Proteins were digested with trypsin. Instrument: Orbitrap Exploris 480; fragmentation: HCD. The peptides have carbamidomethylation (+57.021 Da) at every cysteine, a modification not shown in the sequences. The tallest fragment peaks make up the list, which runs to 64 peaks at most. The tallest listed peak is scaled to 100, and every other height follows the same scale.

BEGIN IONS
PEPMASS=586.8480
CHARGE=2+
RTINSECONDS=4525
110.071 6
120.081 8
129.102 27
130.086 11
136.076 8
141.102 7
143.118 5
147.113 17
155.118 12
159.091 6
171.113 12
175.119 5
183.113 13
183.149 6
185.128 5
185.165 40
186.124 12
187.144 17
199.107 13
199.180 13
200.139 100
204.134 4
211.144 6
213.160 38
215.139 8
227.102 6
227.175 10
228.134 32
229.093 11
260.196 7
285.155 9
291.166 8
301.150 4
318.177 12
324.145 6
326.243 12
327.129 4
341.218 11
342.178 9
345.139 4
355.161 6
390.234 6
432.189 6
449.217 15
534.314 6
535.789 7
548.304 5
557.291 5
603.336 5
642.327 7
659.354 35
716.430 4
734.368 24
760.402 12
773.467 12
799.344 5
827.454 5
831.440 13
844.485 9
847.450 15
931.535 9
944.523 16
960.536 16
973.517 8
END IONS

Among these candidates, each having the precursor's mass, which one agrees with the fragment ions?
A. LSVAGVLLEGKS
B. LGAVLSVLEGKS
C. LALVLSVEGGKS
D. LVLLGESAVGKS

Answer: D (LVLLGESAVGKS). b and y ions matched in the spectrum: 1 for A, 4 for B, 2 for C and 8 for D.

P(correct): 99%
Explained peaks:
185.165	a2
213.160	b2
228.134	internal AVG
734.368	y8
960.536	y10
847.450	y9
326.243	b3
291.166	y3
390.234	y4
548.304	y6
345.139	internal GESA